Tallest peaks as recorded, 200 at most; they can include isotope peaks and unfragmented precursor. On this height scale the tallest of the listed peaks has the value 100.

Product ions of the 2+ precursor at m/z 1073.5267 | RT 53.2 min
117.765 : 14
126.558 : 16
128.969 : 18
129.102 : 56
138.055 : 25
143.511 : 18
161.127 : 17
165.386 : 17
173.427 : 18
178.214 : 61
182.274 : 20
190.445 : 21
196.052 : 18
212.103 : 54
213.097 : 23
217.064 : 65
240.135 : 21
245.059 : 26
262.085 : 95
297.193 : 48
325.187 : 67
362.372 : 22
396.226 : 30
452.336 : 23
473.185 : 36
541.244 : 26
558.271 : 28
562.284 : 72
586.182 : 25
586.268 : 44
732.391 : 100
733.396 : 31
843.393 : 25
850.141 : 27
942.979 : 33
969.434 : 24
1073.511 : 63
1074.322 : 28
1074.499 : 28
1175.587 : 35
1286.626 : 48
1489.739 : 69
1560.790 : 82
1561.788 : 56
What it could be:
1. M(+15.99)NPNIASVQTNEVGLKQADT [90%]
Modified residues: oxidation on M1
Elemental formula: C88H148N26O34S
Theoretical neutral mass: 2145.0372 Da
Precursor error: +0.8 ppm
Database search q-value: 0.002
Protein match: Carbamoyl-phosphate synthase [ammonia], mitochondrial (CPS1, P31327)
Protein positions: 462-481
Fragment annotation: 212.10 -> int. NP, 245.06 -> b2-NH3, 262.09 -> b2, 325.19 -> int. PNI, 396.23 -> int. PNIA, 473.19 -> b4, 558.27 -> a5, 562.28 -> y5, 586.27 -> b5, 732.39 -> y7, 733.40 -> y7 M+1, 843.39 -> b8, 942.98 -> y18²⁺, 1175.59 -> y11, 1286.63 -> y12-NH3, 1489.74 -> y14, 1560.79 -> y15, 1561.79 -> y15 M+1

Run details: Sample organism: Homo sapiens. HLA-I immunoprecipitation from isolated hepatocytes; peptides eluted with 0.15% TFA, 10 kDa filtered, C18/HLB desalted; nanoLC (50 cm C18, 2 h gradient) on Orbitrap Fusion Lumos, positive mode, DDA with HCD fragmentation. Sample details: extract: HLA-I bound peptides (immunoprecipitation). No enzymatic digestion preceded the measurement of these peptides. The instrument was Orbitrap Fusion Lumos, and the fragmentation method was HCD.